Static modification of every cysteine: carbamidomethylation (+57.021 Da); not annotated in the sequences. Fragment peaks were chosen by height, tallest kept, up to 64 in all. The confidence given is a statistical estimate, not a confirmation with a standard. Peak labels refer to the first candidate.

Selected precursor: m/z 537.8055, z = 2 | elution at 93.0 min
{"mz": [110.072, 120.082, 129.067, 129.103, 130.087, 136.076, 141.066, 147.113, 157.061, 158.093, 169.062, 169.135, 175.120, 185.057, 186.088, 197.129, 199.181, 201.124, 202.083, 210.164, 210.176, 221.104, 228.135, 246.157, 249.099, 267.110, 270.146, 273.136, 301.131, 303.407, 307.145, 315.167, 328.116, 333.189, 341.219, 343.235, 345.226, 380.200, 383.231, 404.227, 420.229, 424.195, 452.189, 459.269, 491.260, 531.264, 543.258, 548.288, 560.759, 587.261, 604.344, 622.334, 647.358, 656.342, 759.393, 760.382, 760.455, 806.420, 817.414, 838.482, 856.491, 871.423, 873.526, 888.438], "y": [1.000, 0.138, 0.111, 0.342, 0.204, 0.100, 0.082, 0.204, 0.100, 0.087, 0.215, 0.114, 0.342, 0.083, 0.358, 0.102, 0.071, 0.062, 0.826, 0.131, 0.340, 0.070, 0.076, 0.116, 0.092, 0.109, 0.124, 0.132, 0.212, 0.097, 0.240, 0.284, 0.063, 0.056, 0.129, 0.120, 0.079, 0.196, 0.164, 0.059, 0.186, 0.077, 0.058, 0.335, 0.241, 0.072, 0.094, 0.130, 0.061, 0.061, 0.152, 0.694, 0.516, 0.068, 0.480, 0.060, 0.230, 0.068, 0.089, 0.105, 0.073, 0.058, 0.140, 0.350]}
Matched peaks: y1-H2O at 129.103; y1-NH3 at 130.087; y1 at 147.113; b2-NH3 at 185.057; b2 at 202.083; y2 at 307.145; b3 at 315.167; internal NLI at 341.219; y3 at 420.229; y4-NH3 at 531.264; y4 at 548.288; y5 at 647.358; y7-NH3 at 856.491; y7 at 873.526
Best match: SNLIVQLCK
Assignment confidence: very strong, 99%
Mods: only the fixed ones
Monoisotopic mass: 1073.5903 Da
Precursor error: +5.7 ppm
Source protein: Probable enoyl-CoA hydratase, mitochondrial (Echs1, Q7JR58)
Position in protein: 238-246
Species: Drosophila melanogaster
Observed mass: 1073.596 Da
Specificity: one end was not made by the enzyme
Stretches of unproven order: S1-N2

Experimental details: The sample was obtained from Drosophila melanogaster. Protease for the digest: trypsin. The fragments were produced by HCD.